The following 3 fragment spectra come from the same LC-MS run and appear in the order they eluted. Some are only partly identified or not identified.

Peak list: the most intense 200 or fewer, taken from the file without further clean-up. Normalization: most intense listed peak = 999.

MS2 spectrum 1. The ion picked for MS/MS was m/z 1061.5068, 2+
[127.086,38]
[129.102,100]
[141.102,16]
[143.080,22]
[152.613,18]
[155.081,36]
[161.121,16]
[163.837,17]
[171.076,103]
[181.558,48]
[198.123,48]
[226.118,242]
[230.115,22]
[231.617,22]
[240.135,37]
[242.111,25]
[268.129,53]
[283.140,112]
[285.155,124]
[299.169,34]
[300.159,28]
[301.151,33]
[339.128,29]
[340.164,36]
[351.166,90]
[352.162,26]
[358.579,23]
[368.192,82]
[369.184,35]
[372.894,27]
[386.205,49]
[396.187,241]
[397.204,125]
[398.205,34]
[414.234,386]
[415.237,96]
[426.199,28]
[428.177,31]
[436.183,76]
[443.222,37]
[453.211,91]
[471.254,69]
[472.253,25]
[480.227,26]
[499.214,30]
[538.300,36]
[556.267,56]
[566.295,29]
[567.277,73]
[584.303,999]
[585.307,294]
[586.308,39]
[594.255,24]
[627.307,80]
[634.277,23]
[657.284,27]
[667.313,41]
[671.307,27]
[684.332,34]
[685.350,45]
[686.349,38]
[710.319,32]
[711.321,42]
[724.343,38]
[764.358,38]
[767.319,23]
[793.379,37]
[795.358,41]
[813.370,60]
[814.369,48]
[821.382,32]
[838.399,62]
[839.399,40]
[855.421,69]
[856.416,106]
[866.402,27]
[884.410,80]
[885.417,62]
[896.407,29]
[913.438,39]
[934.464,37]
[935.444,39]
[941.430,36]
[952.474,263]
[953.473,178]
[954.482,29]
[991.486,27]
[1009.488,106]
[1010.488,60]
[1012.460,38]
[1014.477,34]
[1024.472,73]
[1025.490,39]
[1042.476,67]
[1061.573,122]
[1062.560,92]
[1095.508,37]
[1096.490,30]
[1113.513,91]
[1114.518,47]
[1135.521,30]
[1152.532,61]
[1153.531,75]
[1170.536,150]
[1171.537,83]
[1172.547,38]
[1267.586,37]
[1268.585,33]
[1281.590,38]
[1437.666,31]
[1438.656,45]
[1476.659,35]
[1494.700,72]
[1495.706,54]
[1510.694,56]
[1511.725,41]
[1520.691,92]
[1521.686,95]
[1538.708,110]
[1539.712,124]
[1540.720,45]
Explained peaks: 127.086: internal-GP-CO, 143.080: internal-P[Oxidation]G-CO, 155.081: internal-GP, 171.076: internal-P[Oxidation]G, 198.123: internal-PQ-CO, 226.118: internal-PQ, 230.115: a3, 242.111: internal-GPS, 268.129: internal-GPP[Oxidation], 283.140: internal-GPQ, 299.169: y3-H2O, 300.159: y3-NH3, 301.151: internal-AGTA, 340.164: internal-GPQG, 368.192: b4-H2O, 386.205: b4, 396.187: internal-P[Oxidation]GPQ, 397.204: y4-NH3, 398.205: y4-NH3 isotope, 414.234: y4, 415.237: y4 isotope, 426.199: b5-NH3, 443.222: b5, 453.211: internal-P[Oxidation]GPQG, 471.254: y5, 472.253: y5 isotope, 499.214: internal-PSGEAG, 567.277: y6-NH3, 584.303: y6, 585.307: y6 isotope, 586.308: y6 2nd isotope, 627.307: b7, 684.332: b8, 685.350: y7, 686.349: y7 isotope, 710.319: b17-H2O++, 795.358: b9-H2O, 813.370: b9, 814.369: b9 isotope, 838.399: y9-NH3, 839.399: y9-NH3 isotope, 855.421: y9, 856.416: a10, 866.402: b10-H2O, 884.410: b10, 885.417: b10 isotope, 913.438: a11, 934.464: y10-H2O, 935.444: y10-NH3, 941.430: b11, 952.474: y10, 953.473: y10 isotope, 954.482: y10 2nd isotope, 991.486: y11-H2O, 1009.488: y11, 1010.488: y11 isotope, 1014.477: a12, 1024.472: b12-H2O, 1042.476: b12, 1095.508: b13-H2O, 1096.490: b13-NH3, 1113.513: b13, 1114.518: b13 isotope, 1152.532: b14-H2O, 1153.531: b14-H2O isotope, 1170.536: b14, 1171.537: b14 isotope, 1172.547: b14 2nd isotope, 1267.586: b15, 1268.585: b15 isotope, 1437.666: b17, 1520.691: b18-H2O, 1521.686: b18-NH3, 1538.708: b18, 1539.712: b18 isotope, 1540.720: b18 2nd isotope
Peptide: AGEKGPSGEAGTAGPP[Oxidation]GTP[Oxidation]GPQGL 75%; or other 25%

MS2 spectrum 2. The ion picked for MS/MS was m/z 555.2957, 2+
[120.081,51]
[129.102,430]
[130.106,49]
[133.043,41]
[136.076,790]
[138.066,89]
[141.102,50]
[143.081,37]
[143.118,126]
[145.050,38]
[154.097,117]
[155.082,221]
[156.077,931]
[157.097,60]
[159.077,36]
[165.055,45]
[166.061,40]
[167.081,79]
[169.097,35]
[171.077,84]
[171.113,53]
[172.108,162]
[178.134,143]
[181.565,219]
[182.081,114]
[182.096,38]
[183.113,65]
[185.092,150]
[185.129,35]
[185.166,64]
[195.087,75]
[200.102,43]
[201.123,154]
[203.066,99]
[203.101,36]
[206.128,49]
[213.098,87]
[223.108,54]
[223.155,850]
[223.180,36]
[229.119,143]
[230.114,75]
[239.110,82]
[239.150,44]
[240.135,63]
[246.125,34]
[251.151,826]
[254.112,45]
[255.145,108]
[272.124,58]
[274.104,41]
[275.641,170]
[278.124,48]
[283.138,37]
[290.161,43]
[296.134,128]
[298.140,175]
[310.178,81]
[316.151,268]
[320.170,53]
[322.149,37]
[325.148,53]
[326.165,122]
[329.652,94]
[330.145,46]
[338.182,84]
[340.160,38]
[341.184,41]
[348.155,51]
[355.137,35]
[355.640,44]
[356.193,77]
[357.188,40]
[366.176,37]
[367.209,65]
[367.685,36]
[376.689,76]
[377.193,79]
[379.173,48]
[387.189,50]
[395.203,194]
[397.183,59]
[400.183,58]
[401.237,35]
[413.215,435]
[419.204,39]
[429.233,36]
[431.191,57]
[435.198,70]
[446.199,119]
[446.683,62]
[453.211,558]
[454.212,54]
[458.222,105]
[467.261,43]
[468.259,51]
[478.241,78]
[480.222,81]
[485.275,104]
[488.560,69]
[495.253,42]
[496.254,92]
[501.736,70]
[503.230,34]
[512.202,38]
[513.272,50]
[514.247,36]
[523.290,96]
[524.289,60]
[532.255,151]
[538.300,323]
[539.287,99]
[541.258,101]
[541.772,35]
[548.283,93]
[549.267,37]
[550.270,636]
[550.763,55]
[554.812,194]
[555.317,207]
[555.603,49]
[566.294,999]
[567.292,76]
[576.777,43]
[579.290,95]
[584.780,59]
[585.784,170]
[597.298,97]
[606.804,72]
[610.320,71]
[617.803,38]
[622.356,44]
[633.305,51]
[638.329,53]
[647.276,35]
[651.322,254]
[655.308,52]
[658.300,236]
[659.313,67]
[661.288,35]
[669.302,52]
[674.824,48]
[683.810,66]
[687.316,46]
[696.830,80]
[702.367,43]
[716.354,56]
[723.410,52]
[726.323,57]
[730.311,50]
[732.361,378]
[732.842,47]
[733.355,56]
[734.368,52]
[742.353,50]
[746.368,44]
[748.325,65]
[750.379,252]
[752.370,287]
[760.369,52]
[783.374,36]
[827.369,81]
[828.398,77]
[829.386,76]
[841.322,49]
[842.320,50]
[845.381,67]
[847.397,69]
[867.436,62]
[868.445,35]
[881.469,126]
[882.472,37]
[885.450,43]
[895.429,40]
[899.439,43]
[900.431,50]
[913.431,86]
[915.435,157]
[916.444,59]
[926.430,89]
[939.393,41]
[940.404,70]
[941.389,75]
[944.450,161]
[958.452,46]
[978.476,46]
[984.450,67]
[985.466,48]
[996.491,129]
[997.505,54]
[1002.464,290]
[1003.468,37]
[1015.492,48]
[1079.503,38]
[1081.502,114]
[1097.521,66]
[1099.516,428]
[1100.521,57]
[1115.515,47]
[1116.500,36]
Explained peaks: 136.076: imm(Y), 182.081: y1, 201.123: a2, 229.119: b2, 298.140: b3-H2O, 310.178: y2, 316.151: b3, 387.189: b4, 539.287: y4, 610.320: y5, 723.410: y6, 783.374: b8-NH3, 881.469: y8, 882.472: y8 isotope, 978.476: y9-H2O, 996.491: y9
Peptide: IDSALATQKY 90%
Elemental formula: C49H80N12O17 | Order not fixed by the main ion series: T7-Q8

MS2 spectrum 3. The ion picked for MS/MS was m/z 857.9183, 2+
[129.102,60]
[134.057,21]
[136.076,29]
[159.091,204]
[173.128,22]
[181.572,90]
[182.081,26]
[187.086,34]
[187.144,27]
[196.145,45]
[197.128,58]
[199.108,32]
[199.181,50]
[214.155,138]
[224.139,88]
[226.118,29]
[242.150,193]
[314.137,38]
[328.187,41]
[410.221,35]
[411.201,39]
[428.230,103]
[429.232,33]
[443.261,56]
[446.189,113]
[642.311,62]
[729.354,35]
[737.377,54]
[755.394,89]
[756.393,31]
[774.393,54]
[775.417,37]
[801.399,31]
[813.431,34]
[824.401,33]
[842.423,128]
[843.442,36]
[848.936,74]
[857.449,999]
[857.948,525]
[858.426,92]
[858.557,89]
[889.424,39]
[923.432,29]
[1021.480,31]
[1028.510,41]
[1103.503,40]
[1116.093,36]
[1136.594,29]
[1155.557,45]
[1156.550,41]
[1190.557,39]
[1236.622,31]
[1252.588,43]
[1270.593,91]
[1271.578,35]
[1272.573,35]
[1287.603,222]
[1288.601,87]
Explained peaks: 159.091: imm(W), 199.108: internal-PT, 214.155: a2, 224.139: b2-H2O, 242.150: b2, 314.137: internal-PTD, 410.221: b3-H2O, 411.201: b3-NH3, 428.230: b3, 429.232: b3 isotope, 446.189: y4, 642.311: internal-PSDVDK, 774.393: y7, 889.424: y8, 923.432: b8-H2O, 1103.503: y10, 1190.557: y11, 1270.593: y12-NH3, 1287.603: y12, 1288.601: y12 isotope
Peptide: QLWPSDVDKLSPTDN 99%
Elemental formula: C75H115N19O27 | Order not fixed by the main ion series: Q1-L2, D6-V7, K9-S11, P12-N15

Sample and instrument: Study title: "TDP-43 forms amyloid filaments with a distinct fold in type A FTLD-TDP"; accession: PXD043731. Sample source (organism): Homo sapiens. Sarkosyl-insoluble, pronase-treated TDP-43 filaments dissolved in HFIP, reduced, alkylated, chymotrypsin-digested, STAGE-tip fractionated; nanoLC C18 (HSS T3) on Orbitrap Eclipse, DDA HCD MS2. The peptides come from proteins digested with chymotrypsin. Fragmentation by HCD; spectra measured on Orbitrap Eclipse.